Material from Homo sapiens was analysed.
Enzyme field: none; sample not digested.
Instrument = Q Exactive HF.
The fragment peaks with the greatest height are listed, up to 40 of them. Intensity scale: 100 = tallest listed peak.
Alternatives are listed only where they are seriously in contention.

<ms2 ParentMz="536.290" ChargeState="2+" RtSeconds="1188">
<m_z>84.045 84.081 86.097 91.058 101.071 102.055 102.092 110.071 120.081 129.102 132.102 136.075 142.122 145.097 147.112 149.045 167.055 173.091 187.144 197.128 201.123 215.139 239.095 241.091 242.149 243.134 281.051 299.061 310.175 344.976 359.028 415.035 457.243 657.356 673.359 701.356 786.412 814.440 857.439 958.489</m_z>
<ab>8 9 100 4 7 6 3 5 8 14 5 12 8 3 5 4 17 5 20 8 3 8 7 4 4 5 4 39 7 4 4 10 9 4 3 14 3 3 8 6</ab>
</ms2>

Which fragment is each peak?
mz,ion
86.097,imm. L/I
187.144,a2+
129.102,y1-H2O+
136.075,imm. Y
457.243,y3+
84.081,imm. K-NH3
120.081,imm. F
857.439,y7+
84.045,imm. E-H2O
215.139,b2+
197.128,b2-H2O+
310.175,y2+
958.489,y8+
102.055,imm. E
147.112,y1+
173.091,TA internal
657.356,y5+
145.097,TA-CO internal
201.123,SI internal

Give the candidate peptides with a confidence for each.
ITAESIFYK, high, 99%

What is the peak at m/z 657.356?
m/z 657.356 is identified as y5+, representing the last 5 residues (SIFYK), charge 1+.

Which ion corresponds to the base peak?
m/z 86.097 = imm. L/I; the immonium ion of leucine or isoleucine.

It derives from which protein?
GATA zinc finger domain-containing protein 1 (GATAD1, Q8WUU5), residues 137 to 145.

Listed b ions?
b2.